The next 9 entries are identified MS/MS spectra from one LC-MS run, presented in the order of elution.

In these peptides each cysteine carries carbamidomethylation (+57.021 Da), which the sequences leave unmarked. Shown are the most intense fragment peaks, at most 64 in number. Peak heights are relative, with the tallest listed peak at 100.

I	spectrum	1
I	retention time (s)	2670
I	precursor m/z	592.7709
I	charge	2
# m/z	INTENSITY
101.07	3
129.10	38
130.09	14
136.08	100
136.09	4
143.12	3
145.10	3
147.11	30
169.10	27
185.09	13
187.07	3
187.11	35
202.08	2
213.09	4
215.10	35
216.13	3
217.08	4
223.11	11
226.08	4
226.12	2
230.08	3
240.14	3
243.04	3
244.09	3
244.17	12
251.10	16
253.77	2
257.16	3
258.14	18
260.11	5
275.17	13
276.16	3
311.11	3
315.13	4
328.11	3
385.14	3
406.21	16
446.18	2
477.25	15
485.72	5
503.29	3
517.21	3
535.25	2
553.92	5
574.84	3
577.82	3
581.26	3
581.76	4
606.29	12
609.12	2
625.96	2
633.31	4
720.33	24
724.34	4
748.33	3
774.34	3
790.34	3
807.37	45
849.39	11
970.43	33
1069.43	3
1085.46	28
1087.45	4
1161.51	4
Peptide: VDYSNEAMQK
Conf.: very strong
What each peak is:
ion	m/z
y1	147.11
y2	275.17
y3	406.21
y4	477.25
y5	606.29
y6	720.33
y7	807.37
y8	970.43
y8^2	485.72
y9	1085.46
b2	215.10
y1-H2O	129.10
y1-NH3	130.09
y2-H2O	257.16
y2-NH3	258.14
y7-NH3	790.34
a2	187.11
int SN	202.08
int YS-CO	223.11
int NE-H2O	226.08
int NE	244.09
int YS	251.10
int MQ	260.11
int NEA	315.13
imm(Q)	101.07
imm(Y)	136.08

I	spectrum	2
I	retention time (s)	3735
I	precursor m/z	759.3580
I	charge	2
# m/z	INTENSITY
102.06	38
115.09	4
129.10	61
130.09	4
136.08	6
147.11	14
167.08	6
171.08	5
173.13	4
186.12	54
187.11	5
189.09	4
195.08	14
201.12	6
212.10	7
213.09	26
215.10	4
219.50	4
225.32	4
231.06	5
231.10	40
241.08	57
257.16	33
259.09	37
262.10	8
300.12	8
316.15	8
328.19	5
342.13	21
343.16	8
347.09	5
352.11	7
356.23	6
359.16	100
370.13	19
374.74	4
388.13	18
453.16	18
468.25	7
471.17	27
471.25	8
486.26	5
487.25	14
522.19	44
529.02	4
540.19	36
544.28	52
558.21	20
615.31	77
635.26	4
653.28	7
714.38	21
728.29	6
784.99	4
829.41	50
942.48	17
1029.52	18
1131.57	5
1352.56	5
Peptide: EEETSIDVAGKPNE
Conf.: very strong
What each peak is:
ion	m/z
y2	262.10
y3	359.16
y4	487.25
y5	544.28
y6	615.31
y7	714.38
y8	829.41
y9	942.48
y10	1029.52
b2	259.09
b3	388.13
y3-NH3	342.13
b2-H2O	241.08
b3-H2O	370.13
b4-H2O	471.17
b5-H2O	558.21
a1	102.06
a2	231.10
int TS-H2O	171.08
int SI-CO	173.13
int GK	186.12
int DV-CO	187.11
int TS	189.09
int SI	201.12
int PN	212.10
int DV	215.10
int AGK	257.16
int SID	316.15
int IDV	328.19
int DVAG	343.16
int VAGK	356.23

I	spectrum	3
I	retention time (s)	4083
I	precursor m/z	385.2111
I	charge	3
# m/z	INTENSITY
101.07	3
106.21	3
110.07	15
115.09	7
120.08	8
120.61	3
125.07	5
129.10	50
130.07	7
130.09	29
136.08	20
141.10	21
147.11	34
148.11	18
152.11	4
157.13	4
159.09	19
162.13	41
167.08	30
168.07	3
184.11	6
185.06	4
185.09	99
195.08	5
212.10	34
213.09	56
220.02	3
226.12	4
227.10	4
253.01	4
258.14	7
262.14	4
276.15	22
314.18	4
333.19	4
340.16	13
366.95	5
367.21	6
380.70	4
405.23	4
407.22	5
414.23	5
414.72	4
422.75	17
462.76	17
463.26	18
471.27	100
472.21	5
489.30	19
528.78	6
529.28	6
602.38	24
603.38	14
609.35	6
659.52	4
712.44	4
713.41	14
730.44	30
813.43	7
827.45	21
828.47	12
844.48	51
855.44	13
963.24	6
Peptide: PDPNQLRWK
Conf.: very strong
What each peak is:
ion	m/z
y1	147.11
y2	333.19
y3	489.30
y4	602.38
y5	730.44
y6	844.48
y6^2	422.75
y7^2	471.27
y8^2	528.78
b2	213.09
y1-H2O	129.10
y1-NH3	130.09
y5-NH3	713.41
y6-NH3	827.45
y6-NH3^2	414.23
y7-NH3^2	462.76
b2-H2O	195.08
a2	185.09
int PN-CO	184.11
int PN	212.10
int PNQ	340.16
int PNQLR	609.35
imm(Q)	101.07
imm(W)	159.09
y7-NH3^2 iso1	463.26
y8^2 iso1	529.28

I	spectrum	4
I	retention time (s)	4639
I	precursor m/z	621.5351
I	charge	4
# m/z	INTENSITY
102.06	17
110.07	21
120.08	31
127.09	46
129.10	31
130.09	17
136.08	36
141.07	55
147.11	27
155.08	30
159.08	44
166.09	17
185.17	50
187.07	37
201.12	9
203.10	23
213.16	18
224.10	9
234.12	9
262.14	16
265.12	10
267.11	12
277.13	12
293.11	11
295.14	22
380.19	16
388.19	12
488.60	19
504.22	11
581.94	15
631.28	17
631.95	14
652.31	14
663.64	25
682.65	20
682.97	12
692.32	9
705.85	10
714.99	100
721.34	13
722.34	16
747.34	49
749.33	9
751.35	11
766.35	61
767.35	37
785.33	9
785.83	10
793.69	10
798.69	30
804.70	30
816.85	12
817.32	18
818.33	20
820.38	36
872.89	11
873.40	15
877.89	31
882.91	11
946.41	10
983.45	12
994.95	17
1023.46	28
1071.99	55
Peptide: ADGPPGPHDGGDRPSAEARQDAYF
Conf.: strong
What each peak is:
ion	m/z
y1	166.09
y12^2	705.85
y15^2	820.38
y16^2	877.89
y17^3	631.28
y18^2	994.95
y18^3	663.64
y19^2	1023.46
y19^3	682.65
y20^2	1071.99
y20^3	714.99
y21^3	747.34
y22^3	766.35
y23^3	804.70
b2	187.07
a2	159.08
int GP-CO	127.09
int GP	155.08
int PGPHD	504.22
imm(E)	102.06
imm(H)	110.07
imm(F)	120.08
imm(Y)	136.08

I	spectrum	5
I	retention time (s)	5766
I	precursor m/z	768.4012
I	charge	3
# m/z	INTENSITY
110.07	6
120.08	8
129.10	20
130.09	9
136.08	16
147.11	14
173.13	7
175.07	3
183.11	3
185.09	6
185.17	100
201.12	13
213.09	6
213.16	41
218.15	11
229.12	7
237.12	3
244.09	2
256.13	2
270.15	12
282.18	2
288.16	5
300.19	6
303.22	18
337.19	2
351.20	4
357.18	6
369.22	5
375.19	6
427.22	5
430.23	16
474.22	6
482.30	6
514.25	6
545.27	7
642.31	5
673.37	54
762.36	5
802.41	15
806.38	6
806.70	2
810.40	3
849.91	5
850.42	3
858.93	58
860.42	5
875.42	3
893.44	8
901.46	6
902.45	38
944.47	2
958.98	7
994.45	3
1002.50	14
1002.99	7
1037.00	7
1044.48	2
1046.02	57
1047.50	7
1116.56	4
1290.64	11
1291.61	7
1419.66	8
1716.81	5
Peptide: LVSSLSPSLESSSQVEPGTDRK
Conf.: very strong
What each peak is:
ion	m/z
y1	147.11
y2	303.22
y6	673.37
y6^2	337.19
y7	802.41
y8	901.46
y10	1116.56
y12	1290.64
y13	1419.66
y15^2	810.40
y16^2	858.93
y17^2	902.45
y18^2	958.98
y19^2	1002.50
y20^2	1046.02
b2	213.16
b3	300.19
y1-H2O	129.10
y1-NH3	130.09
y16-NH3^2	850.42
y17-H2O^2	893.44
y20-H2O^2	1037.00
b3-H2O	282.18
b4-H2O	369.22
b5-H2O	482.30
a2	185.17
int SL-CO	173.13
int SS	175.07
int SL-H2O	183.11
int SP	185.09
int SL	201.12
int VE	229.12
int PGT	256.13
int SSL-H2O	270.15
int SSL	288.16
int QVE	357.18
int SSLS	375.19
int PSLE	427.22
int PSLES	514.25

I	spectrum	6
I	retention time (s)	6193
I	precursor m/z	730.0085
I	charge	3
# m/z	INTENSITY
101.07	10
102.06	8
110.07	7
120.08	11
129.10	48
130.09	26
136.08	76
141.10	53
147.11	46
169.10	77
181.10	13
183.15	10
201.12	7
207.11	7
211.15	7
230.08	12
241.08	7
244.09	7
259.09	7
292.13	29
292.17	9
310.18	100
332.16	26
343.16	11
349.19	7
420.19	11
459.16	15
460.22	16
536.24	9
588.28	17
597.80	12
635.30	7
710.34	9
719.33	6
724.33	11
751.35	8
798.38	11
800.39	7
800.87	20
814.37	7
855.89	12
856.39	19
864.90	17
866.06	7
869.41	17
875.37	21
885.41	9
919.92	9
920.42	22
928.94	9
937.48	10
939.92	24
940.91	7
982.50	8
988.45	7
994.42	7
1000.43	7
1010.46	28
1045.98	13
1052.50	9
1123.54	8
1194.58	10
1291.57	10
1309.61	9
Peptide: PAYQQYQDAAN[+0.9840]NLREDYK
Conf.: strong
What each peak is:
ion	m/z
y1	147.11
y2	310.18
y5	710.34
y7	937.48
y8	1052.50
y9	1123.54
y10	1194.58
y10^2	597.80
y11	1309.61
y12^2	719.33
y13^2	800.87
y14^2	864.90
y15^2	928.94
y16^2	1010.46
y17^2	1045.98
b2	169.10
b3	332.16
b4	460.22
b5	588.28
b6	751.35
b8	994.42
b16^2	939.92
y1-H2O	129.10
y1-NH3	130.09
y2-H2O	292.17
y4-H2O	536.24
y14-H2O^2	855.89
y14-NH3^2	856.39
y15-H2O^2	919.92
y15-NH3^2	920.42
a2	141.10
prec-NH3^3	724.33
int N[+0.9840]N	230.08
int QD	244.09
int YQ	292.13
int N[+0.9840]NL	343.16
int YQQ	420.19
imm(Q)	101.07
imm(E)	102.06
imm(Y)	136.08

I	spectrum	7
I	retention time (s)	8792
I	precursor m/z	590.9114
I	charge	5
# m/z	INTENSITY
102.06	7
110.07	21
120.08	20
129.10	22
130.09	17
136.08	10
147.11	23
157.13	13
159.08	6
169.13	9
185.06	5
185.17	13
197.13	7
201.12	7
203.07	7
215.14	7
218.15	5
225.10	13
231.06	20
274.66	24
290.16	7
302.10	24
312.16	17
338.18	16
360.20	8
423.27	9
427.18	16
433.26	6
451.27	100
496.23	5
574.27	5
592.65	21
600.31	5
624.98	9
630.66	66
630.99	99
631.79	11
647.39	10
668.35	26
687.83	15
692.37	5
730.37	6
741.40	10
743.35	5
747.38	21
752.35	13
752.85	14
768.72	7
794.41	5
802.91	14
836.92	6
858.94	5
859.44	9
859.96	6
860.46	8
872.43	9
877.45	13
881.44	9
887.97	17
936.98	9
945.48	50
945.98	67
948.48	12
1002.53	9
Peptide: HSLLPVDDAIN[+0.9840]GLSEEQRQLRQTMAK
Conf.: very strong
What each peak is:
ion	m/z
y1	147.11
y2	218.15
y13^2	802.91
y15^2	887.97
y16^2	945.48
y16^3	630.66
y17^3	668.35
y19^3	730.37
y20^3	768.72
b2	225.10
b3	338.18
b4	451.27
b5^2	274.66
b6	647.39
b8	877.45
b9	948.48
y1-H2O	129.10
y1-NH3	130.09
y2-NH3	201.12
y13-NH3^2	794.41
y16-NH3^2	936.98
b4-H2O	433.26
a4	423.27
int PV-CO	169.13
int PV	197.13
int DD-CO	203.07
int DD	231.06
int DDA	302.10
int PVD	312.16
int PVDD	427.18
imm(E)	102.06
imm(H)	110.07
y16^3 iso1	630.99
y16^2 iso1	945.98

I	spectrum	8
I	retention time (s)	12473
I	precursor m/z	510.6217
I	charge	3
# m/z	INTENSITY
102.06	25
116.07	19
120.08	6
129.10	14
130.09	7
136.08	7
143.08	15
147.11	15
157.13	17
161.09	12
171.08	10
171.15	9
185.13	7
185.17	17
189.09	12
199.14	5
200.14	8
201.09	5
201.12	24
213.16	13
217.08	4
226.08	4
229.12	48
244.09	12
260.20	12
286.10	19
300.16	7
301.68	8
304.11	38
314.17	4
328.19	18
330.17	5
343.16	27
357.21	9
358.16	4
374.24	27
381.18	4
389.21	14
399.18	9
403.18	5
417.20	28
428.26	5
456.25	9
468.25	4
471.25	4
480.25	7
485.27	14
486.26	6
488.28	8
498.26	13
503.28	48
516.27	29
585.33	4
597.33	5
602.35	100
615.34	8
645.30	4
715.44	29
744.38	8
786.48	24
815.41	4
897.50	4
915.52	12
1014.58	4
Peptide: STDLVVEAIVENLK
Conf.: very strong
What each peak is:
ion	m/z
y1	147.11
y2	260.20
y3	374.24
y4	503.28
y5	602.35
y5^2	301.68
y6	715.44
y7	786.48
y8	915.52
y9	1014.58
b2	189.09
b3	304.11
b4	417.20
b5	516.27
b6	615.34
b7	744.38
b8	815.41
y1-H2O	129.10
y1-NH3	130.09
y3-NH3	357.21
y4-H2O	485.27
y5-NH3	585.33
y8-H2O	897.50
b2-H2O	171.08
b3-H2O	286.10
b5-H2O	498.26
b6-H2O	597.33
a2	161.09
a4	389.21
a5	488.28
int AI-CO	157.13
int VV-CO	171.15
int AI	185.13
int LV-CO	185.17
int VV	199.14
int EA	201.09
int DL-CO	201.12
int LV	213.16
int TD	217.08
int EN-H2O	226.08
int DL	229.12
int EN	244.09
int VEA	300.16
int EAI	314.17
int DLV	328.19
int TDL	330.17
int VEN	343.16
int IVEN	456.25
imm(E)	102.06

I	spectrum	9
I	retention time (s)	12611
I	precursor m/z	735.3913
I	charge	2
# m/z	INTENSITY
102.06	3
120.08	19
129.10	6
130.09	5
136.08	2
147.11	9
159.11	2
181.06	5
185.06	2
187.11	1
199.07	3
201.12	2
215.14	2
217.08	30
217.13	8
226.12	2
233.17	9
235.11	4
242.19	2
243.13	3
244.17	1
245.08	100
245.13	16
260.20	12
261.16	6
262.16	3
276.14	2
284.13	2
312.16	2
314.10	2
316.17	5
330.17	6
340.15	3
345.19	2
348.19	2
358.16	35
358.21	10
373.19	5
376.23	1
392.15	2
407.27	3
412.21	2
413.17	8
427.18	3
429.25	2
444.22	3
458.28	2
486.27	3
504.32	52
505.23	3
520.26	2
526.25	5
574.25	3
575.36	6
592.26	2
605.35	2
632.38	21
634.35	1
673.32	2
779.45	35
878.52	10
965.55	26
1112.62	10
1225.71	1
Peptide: DELFSVFGAPFLK
Conf.: very strong
What each peak is:
ion	m/z
y1	147.11
y2	260.20
y3	407.27
y4	504.32
y5	575.36
y6	632.38
y7	779.45
y8	878.52
y9	965.55
y10	1112.62
y11	1225.71
b2	245.08
b3	358.16
b4	505.23
b5	592.26
y1-H2O	129.10
y1-NH3	130.09
y2-H2O	242.19
b3-H2O	340.15
b5-H2O	574.25
b6-H2O	673.32
a2	217.08
int SV-CO	159.11
int SV	187.11
int EL-CO	215.14
int PF-CO	217.13
int GAP	226.12
int LF-CO	233.17
int FS	235.11
int EL	243.13
int PF	245.13
int LF	261.16
int FGA	276.14
int APF	316.17
int LFS	348.19
int PFL	358.21
int FGAP	373.19
int APFL	429.25
imm(E)	102.06
imm(F)	120.08

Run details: The material is from Homo sapiens. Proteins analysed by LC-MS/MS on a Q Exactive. Sample details: method: Q Exactive, LC-MS/MS. These are HCD spectra.